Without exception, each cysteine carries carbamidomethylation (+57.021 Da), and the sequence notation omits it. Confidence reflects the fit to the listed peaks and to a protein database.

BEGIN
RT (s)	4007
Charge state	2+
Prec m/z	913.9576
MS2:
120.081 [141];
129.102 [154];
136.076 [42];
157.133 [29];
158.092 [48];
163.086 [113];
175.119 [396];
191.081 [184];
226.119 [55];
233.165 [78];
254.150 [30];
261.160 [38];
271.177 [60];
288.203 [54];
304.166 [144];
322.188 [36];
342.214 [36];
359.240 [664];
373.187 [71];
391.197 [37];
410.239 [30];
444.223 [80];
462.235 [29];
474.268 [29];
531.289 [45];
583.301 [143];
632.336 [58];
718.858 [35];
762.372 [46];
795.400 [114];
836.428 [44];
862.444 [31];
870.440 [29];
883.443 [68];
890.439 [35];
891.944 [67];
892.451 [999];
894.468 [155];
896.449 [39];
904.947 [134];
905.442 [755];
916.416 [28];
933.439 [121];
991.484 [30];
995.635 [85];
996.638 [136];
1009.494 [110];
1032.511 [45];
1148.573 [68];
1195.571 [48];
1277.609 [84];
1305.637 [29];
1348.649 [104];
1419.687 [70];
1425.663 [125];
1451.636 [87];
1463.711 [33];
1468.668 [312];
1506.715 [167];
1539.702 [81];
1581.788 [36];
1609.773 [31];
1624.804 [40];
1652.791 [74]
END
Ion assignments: 175.12 y1, 288.20 y2, 359.24 y3, 474.27 y4, 531.29 y5, 632.34 y6, 795.40 y7, 894.47 y8, 1009.49 y9, 583.30 y10 2+, 718.86 y13 2+, 762.37 y14 2+, 191.08 b1, 304.17 b2, 391.20 b3, 462.24 b4, 933.44 b8, 1032.51 b9, 1195.57 b10, 1468.67 b13, 1539.70 b14, 1652.79 b15, 158.09 y1-NH3, 271.18 y2-NH3, 342.21 y3-NH3, 991.48 y9-H2O, 1148.57 y10-NH3, 1277.61 y11-NH3, 1348.65 y12-NH3, 1419.69 y13-NH3, 1506.72 y14-NH3, 373.19 b3-H2O, 444.22 b4-H2O, 916.42 b8-NH3, 1451.64 b13-NH3, 163.09 a1, 1624.80 a15, 904.95 prec-H2O 2+, 905.44 prec-NH3 2+, 120.08 Imm-F, 136.08 Imm-Y
Likeliest peptide: (carb)-FISAAERDVYTGDALR, probability 99%
Modifications: carbamylation on the N-terminus; Chemical formula: C79H123N23O27; Calculated mass: 1825.8959 Da; Mass error: +2.6 ppm; Backbone bonds with an ion: 14 of 15; From protein: Proteasome subunit beta type-1 (PSMB1, P20618); Protein positions: 207-222; Order not fixed by the main ion series: A5-E6

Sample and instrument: Sample origin: Homo sapiens. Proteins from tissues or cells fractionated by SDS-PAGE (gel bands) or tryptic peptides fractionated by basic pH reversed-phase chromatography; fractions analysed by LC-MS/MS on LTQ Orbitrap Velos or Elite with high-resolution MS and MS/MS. Sample conditions: clinical group: histologically normal; time: adult; material: natural killer cells; extract: basic reversed-phase peptide fractionation; method: basic reversed-phase fractionation, LTQ Orbitrap Elite; fraction: 11. Fragmentation | HCD.